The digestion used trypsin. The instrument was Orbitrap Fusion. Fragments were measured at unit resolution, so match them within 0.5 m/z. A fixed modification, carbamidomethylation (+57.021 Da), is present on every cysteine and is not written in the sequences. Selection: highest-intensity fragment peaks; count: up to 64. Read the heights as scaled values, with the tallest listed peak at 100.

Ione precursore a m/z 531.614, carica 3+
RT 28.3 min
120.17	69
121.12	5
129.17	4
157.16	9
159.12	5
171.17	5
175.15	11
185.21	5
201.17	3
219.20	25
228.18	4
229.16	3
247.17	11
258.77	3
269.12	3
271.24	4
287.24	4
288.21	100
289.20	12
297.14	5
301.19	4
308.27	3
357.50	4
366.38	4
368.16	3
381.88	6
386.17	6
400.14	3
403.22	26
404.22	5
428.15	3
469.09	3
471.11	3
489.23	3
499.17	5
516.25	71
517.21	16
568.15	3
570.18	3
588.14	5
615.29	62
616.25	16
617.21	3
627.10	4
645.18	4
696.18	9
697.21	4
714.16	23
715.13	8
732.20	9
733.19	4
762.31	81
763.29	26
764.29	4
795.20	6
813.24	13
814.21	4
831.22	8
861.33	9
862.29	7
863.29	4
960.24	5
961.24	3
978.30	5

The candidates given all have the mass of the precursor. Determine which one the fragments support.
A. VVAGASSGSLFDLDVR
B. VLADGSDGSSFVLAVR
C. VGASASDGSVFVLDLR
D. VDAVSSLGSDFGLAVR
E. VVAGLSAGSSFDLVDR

VGASASDGSVFVLDLR, candidate C.

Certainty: near certain, 99%
Peak annotations: 175.15 = y(1), 288.21 = y(2), 403.22 = y(3), 516.25 = y(4), 615.29 = y(5), 762.31 = y(6), 861.33 = y(7), 157.16 = b(2), 228.18 = b(3), 588.14 = b(7), 645.18 = b(8), 732.20 = b(9), 831.22 = b(10), 978.30 = b(11), 297.14 = b(4)-H2O, 368.16 = b(5)-H2O, 570.18 = b(7)-H2O, 714.16 = b(9)-H2O, 813.24 = b(10)-H2O, 120.17 = imm F, 404.22 = y(3)+i, 517.21 = y(4)+i, 616.25 = y(5)+i, 715.13 = b(9)-H2O+i, 733.19 = b(9)+i, 763.29 = y(6)+i, 814.21 = b(10)-H2O+i